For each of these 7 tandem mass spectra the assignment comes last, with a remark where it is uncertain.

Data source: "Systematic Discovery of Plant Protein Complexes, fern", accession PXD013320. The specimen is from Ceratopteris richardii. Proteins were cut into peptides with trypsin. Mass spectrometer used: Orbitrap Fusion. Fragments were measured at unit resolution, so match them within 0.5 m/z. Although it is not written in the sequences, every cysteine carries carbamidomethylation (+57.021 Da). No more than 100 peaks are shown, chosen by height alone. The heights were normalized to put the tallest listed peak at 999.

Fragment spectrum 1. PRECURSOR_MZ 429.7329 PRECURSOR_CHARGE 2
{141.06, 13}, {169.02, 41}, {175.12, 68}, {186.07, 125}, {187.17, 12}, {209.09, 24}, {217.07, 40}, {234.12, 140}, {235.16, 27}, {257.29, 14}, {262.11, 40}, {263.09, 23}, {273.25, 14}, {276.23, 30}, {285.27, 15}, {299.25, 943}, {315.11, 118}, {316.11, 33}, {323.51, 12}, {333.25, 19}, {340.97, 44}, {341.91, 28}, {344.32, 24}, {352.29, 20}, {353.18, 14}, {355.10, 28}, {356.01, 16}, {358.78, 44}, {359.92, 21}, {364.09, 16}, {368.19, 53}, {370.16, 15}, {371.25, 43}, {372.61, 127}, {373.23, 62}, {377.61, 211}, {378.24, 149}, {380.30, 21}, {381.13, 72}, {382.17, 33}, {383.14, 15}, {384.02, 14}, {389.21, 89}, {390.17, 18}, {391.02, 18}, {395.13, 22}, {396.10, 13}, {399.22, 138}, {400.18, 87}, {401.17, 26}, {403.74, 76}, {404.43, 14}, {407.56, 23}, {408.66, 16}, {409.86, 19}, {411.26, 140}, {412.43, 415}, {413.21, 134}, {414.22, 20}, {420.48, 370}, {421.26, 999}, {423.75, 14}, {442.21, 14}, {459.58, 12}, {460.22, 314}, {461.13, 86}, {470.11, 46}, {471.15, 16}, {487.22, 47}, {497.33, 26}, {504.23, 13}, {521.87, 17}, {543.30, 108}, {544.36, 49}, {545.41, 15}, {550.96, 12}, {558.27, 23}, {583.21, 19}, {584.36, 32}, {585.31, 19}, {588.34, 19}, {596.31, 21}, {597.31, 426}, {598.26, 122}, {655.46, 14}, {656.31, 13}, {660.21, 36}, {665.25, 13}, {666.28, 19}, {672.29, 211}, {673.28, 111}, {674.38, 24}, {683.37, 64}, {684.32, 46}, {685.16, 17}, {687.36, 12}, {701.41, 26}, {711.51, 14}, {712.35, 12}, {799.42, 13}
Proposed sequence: NFHALTR (good, 90%)
Error: +0.5 ppm
Bond coverage: 6 of 6
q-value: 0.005
Residues whose order the peaks leave open: none
Peak assignments: 175.12 is y1, 234.12 is a2, 262.11 is b2, 276.23 is y2, 299.25 is y5++, 372.61 is y6++, 381.13 is b3-H2O, 389.21 is y3, 390.17 is y3 13C, 399.22 is b3, 420.48 is precursor-H2O++, 460.22 is y4, 461.13 is y4 13C, 470.11 is b4, 471.15 is b4 13C, 597.31 is y5, 598.26 is y5 13C, 684.32 is b6, 685.16 is b6 13C

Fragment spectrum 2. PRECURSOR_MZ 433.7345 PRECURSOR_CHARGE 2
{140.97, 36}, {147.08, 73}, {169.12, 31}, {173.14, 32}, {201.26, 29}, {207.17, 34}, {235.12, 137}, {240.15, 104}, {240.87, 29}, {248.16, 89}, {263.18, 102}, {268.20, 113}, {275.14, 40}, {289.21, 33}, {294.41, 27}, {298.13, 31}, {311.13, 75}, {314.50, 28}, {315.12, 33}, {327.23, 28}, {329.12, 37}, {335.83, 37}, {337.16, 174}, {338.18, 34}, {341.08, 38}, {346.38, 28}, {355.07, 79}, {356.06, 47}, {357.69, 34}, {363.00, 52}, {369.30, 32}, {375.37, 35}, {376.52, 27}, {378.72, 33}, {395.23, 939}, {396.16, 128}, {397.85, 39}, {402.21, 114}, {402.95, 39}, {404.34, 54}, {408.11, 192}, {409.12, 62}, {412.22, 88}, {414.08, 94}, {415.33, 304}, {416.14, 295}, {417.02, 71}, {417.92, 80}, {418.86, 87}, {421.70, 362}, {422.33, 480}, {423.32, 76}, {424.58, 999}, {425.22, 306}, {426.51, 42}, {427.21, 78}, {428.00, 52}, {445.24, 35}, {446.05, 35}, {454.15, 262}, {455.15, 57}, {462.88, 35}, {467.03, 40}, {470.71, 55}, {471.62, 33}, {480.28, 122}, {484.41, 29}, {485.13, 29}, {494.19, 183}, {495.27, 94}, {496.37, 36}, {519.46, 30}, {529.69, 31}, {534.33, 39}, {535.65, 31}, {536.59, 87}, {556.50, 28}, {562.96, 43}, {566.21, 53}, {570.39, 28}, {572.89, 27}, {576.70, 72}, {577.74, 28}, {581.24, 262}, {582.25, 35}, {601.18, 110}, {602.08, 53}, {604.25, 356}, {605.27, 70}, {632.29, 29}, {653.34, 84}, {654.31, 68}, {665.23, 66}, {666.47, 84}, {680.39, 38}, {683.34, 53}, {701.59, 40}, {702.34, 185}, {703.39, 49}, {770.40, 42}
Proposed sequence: not identified

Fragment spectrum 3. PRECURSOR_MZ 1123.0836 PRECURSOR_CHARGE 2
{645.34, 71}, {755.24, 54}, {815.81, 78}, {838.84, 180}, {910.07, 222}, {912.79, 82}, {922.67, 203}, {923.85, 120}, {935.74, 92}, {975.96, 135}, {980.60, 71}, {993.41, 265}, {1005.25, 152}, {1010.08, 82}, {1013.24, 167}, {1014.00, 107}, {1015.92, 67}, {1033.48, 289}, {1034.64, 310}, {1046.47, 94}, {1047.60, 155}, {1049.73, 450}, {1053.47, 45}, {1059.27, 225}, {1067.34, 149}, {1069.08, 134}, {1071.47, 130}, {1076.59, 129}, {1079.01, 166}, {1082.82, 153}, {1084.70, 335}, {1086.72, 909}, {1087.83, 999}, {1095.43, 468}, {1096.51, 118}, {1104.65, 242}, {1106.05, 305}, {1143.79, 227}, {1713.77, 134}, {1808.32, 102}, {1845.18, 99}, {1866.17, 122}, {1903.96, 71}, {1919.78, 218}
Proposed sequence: no peptide assigned

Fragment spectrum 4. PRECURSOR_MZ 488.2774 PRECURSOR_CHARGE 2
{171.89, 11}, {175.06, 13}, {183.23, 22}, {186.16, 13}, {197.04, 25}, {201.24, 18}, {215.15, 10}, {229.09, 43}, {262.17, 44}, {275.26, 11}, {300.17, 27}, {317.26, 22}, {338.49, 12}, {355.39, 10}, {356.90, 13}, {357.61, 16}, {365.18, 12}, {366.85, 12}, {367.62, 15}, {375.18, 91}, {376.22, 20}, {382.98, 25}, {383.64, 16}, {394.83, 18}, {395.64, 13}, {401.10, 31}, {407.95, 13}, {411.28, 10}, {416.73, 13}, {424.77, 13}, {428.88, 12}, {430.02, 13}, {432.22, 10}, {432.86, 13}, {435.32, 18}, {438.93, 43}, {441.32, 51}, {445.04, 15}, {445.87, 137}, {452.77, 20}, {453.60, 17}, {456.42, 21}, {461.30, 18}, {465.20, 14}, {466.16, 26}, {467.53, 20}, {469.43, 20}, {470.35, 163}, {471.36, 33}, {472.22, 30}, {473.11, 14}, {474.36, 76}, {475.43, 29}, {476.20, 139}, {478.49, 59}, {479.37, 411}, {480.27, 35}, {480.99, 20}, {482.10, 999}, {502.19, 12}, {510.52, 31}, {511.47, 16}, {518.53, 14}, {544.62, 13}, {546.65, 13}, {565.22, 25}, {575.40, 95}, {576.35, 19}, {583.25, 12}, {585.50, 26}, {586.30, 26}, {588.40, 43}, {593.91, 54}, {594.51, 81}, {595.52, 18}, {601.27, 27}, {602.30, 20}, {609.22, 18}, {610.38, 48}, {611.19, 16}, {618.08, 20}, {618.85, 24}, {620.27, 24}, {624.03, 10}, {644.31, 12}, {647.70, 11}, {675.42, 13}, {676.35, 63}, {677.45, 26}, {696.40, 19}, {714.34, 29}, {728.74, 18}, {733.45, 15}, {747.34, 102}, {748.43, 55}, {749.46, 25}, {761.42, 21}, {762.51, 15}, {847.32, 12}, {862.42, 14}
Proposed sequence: unidentified

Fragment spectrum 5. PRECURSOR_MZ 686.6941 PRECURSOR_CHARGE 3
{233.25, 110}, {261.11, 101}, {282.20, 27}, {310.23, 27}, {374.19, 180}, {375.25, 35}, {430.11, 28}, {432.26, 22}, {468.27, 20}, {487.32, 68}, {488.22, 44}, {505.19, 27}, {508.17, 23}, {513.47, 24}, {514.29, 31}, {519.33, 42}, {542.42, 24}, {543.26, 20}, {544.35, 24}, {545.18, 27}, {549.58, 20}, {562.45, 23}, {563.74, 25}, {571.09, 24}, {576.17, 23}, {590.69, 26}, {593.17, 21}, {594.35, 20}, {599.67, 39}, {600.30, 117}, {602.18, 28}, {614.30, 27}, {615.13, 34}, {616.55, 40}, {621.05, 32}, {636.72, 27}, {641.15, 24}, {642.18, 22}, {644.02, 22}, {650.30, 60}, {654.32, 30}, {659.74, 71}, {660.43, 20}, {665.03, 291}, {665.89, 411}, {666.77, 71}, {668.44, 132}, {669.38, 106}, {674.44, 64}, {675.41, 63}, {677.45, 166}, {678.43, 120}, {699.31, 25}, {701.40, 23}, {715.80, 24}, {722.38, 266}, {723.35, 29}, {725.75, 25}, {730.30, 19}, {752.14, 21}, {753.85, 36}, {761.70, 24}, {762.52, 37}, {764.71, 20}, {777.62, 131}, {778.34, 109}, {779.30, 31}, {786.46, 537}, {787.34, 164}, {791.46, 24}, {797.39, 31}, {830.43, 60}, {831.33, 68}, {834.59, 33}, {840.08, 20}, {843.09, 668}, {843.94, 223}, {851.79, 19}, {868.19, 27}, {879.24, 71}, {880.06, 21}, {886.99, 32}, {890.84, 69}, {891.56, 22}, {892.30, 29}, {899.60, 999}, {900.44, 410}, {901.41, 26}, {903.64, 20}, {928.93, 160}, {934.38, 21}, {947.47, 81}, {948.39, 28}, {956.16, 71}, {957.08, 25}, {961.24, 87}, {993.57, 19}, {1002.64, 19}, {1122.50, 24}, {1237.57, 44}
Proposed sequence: no confident match

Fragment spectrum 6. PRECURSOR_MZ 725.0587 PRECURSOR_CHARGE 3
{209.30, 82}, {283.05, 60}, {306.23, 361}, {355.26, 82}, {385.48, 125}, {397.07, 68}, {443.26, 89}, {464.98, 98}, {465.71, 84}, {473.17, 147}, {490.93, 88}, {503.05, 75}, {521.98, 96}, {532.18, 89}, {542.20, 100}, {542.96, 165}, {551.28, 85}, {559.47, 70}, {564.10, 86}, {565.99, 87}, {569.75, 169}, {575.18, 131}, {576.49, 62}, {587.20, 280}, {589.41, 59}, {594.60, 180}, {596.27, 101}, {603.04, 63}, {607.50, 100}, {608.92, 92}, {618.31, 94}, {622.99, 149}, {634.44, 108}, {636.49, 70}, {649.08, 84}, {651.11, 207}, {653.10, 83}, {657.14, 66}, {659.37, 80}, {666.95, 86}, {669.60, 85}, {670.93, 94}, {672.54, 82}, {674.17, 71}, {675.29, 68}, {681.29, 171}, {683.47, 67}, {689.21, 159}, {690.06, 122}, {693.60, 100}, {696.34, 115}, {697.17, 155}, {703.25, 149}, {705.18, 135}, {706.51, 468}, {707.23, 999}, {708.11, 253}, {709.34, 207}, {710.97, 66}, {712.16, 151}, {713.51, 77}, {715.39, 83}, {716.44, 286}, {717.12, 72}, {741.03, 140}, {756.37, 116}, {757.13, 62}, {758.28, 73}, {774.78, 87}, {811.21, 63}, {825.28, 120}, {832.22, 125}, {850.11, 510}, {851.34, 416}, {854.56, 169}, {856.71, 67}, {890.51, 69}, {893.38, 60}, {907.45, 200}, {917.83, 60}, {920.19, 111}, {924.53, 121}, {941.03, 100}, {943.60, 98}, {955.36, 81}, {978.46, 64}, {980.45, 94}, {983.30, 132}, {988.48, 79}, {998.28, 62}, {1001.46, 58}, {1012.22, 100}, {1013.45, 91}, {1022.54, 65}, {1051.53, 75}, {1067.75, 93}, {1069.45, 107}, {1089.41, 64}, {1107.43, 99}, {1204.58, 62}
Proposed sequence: unassigned

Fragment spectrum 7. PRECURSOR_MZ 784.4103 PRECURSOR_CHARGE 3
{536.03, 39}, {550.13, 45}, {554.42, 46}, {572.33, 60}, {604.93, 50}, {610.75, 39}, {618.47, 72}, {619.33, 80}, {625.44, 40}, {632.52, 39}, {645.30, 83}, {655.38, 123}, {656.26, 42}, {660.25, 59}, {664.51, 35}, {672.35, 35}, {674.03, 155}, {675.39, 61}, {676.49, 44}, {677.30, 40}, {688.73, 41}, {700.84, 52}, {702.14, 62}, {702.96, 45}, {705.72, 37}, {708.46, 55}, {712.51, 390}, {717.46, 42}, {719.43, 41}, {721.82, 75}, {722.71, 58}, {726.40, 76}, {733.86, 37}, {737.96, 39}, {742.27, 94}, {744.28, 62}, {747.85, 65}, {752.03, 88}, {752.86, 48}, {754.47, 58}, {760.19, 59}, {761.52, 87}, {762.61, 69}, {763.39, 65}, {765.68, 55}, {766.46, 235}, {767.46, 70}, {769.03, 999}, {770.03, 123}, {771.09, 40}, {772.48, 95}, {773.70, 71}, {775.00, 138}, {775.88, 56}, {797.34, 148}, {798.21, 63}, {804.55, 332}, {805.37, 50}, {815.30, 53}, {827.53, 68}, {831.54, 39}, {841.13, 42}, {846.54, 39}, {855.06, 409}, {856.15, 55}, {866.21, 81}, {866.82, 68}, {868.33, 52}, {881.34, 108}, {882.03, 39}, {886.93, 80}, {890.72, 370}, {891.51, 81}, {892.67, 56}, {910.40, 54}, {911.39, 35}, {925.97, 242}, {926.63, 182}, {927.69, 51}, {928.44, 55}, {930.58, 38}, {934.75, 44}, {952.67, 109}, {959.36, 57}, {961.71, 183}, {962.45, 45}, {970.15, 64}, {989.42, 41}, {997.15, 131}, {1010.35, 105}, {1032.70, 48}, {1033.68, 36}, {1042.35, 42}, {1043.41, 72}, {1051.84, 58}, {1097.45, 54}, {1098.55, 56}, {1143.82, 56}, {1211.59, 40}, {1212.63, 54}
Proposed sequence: STVAAAAATAINPNFNVHALQNR (firm, 99%)
Error: -2.2 ppm
Bond coverage: 11 of 22
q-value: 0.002
Residues whose order the peaks leave open: S1-A4, F15-R23
Peak assignments: 572.33 is b7, 655.38 is y11++, 712.51 is y12++, 769.03 is y13++, 797.34 is b10-H2O, 798.21 is b10-H2O 13C, 804.55 is y14++, 855.06 is y15++, 890.72 is y16++, 925.97 is y17++, 928.44 is b11, 952.67 is y18-H2O++, 961.71 is y18++, 997.15 is y19++, 1098.55 is y9, 1212.63 is y10